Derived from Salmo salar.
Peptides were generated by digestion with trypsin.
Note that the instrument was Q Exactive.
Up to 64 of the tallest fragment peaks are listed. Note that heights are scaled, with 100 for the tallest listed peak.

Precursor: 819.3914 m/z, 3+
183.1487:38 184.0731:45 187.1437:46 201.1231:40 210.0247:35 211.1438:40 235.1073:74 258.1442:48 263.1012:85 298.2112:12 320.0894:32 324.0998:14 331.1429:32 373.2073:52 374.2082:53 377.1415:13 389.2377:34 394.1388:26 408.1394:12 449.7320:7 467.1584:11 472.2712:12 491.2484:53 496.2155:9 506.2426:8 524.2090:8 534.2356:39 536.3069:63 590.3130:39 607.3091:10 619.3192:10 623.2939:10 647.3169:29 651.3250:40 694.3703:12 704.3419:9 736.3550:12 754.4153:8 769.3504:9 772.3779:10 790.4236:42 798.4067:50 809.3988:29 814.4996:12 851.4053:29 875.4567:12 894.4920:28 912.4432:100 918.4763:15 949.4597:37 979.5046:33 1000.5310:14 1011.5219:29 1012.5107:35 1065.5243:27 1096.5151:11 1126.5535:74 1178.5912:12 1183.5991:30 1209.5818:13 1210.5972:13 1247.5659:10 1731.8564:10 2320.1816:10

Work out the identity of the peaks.
258.1442 (y2-H2O) | 320.0894 (int(GM(+15.99)D)) | 331.1429 (int(C(+57.02)LG)) | 374.2082 (int(PLY)) | 377.1415 (int(NFD)) | 389.2377 (y3) | 467.1584 (int(FGM(+15.99)D)) | 524.2090 (int(NFDF)) | 534.2356 (int(PLYC(+57.02))) | 536.3069 (y4) | 647.3169 (int(PLYC(+57.02)L)) | 651.3250 (y5) | 704.3419 (int(PLYC(+57.02)LG)) | 798.4067 (y6) | 809.3988 (b6) | 912.4432 (y7) | 979.5046 (b8) | 1011.5219 (y8) | 1126.5535 (b9) | 1183.5991 (b10) | 1209.5818 (y10-CH4SO)

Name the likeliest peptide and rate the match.
KFPLYC(+57.02)LGFGM(+15.99)DVNFDFLEK
Confidence: 99%
Lower-ranked matches: none in contention